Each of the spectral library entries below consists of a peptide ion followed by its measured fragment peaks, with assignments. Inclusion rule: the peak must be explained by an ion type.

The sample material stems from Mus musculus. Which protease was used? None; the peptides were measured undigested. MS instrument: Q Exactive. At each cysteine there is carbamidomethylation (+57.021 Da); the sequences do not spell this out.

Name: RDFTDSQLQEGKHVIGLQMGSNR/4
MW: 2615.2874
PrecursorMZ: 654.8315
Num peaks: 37
101.072 235 imm(Q)
102.055 91 imm(E)
104.053 103 imm(M)
110.072 224 imm(H)
120.081 107 imm(F)
175.119 83 y1
186.123 97 internal GK
242.150 126 internal QL
276.101 84 internal MGS
433.215 687 y4
520.253 107 b4
564.256 776 y5
635.277 484 b5
674.299 233 y6-H2O
675.282 164 y6-NH3
692.310 471 y6
704.295 153 b6-H2O
722.305 134 b6
832.357 92 b7-H2O
845.392 113 y8-NH3
850.366 770 b7
862.418 606 y8
963.450 89 b8
975.503 304 y9
1074.579 129 y10
1211.644 137 y11
1396.746 135 y13
1524.718 999 b13-H2O
1542.724 346 b13
1613.800 223 a14
1636.821 427 y15-NH3
1641.797 428 b14
1653.847 164 y15
1754.881 149 b15
1766.930 225 y16
1811.896 340 b16
2053.051 282 b18
Match probability: 99%